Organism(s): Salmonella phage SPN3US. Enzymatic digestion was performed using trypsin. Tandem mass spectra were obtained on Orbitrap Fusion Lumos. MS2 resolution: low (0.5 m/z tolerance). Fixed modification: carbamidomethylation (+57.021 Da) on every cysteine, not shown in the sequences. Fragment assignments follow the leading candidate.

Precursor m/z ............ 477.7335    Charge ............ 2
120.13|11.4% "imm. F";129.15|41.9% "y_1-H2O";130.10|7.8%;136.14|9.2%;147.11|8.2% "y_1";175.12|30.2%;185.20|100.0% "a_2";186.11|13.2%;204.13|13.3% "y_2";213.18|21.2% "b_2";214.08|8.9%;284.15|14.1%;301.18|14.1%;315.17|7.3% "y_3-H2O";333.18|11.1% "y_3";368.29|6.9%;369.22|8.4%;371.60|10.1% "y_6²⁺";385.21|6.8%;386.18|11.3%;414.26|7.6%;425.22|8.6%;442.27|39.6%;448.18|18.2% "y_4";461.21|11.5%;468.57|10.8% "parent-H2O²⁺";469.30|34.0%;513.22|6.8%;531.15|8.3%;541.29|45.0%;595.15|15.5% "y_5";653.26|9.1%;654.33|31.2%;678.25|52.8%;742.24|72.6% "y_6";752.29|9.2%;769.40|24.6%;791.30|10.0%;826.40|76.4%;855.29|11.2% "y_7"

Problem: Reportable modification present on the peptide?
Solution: Yes, as follows: oxidation on M4.

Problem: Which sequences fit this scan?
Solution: VIFM[Oxidation]DEGK (prob. 99%)

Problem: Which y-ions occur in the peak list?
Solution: y1, y2, y3, y4, y5, y6 and y7.